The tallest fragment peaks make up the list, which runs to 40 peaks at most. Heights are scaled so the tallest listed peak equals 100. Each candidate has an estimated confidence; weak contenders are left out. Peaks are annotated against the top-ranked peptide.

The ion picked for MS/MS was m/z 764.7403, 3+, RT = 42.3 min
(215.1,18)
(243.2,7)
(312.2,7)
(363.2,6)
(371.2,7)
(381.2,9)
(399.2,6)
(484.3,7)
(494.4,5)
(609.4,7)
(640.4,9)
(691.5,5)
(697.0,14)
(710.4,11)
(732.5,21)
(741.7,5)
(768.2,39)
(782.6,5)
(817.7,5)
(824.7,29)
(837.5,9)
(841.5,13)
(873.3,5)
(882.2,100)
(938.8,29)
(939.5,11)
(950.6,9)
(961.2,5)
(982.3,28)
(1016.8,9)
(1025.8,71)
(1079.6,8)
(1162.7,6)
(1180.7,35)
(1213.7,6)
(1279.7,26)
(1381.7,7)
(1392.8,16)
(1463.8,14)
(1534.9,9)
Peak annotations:
- y7, 837.5
- y8, 950.6
- y9, 1079.6
- y10, 1180.7
- y11, 1279.7
- y11^2, 640.4
- y12, 1392.8
- y12^2, 697.0
- y13, 1463.8
- y13^2, 732.5
- y14, 1534.9
- y14^2, 768.2
- y15^2, 824.7
- y16^2, 882.2
- y17^2, 938.8
- y18^2, 982.3
- y19^2, 1025.8
- b2, 243.2
- b12, 1213.7
- y10-H2O, 1162.7
- y16-H2O^2, 873.3
- y19-H2O^2, 1016.8
- b3-H2O, 312.2
- b4-H2O, 399.2
- a2, 215.1
Proposed peptide: ELSSIDLAALVTELNRYEGAK
Conf.: secure
Lower-ranked matches: nothing close
PTMs: none
Molecular formula: C100H166N26O35
Theoretical neutral mass: 2291.2009 Da
Intensity explained: 83%
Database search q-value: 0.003
Neutral mass: 2291.199 Da

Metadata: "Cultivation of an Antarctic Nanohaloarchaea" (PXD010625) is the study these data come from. Sample conditions: run type: fraction series; organism: Candidatus Nanohaloarchaeum antarcticus with Halorubrum lacusprofundi (enrichment co-culture); material: cells (whole cell protein extract); extract: SDS-PAGE gel slice, in-gel trypsin digest; fraction: gel slice 52-95 kDa. The digestion used trypsin. Spectra were acquired on Orbitrap Fusion Lumos. Fragment tolerance: 0.5 m/z.